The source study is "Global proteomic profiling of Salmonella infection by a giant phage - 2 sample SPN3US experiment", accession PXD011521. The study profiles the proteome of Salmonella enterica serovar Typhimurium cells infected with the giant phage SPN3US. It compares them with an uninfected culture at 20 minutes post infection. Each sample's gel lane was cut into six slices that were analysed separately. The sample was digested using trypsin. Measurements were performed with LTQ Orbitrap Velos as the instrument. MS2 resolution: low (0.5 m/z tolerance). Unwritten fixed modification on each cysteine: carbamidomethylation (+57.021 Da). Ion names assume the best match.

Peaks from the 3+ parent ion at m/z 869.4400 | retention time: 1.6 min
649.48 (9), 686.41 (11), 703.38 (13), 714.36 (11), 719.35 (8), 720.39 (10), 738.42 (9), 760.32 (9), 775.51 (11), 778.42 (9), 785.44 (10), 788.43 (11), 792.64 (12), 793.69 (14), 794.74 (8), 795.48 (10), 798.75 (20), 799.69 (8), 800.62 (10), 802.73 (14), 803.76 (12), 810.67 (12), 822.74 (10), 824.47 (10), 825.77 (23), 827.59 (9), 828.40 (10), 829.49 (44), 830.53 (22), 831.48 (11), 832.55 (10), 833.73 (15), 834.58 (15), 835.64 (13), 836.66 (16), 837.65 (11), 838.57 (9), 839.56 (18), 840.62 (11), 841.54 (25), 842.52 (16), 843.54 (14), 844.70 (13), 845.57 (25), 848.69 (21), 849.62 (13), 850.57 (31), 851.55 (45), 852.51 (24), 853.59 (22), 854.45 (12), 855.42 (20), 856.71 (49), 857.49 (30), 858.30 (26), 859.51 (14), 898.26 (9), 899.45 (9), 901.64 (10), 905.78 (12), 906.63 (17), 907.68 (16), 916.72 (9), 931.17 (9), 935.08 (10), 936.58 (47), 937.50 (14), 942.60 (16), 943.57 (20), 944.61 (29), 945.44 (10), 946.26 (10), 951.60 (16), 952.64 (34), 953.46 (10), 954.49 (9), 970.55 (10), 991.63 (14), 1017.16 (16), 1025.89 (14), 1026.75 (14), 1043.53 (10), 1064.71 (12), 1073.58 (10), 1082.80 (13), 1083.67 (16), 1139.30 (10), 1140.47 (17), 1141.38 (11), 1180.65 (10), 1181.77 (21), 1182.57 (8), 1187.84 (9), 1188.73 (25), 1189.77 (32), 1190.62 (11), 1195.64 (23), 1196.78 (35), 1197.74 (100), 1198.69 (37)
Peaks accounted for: none made
Hits: unidentified
Measured neutral mass: 2605.298 Da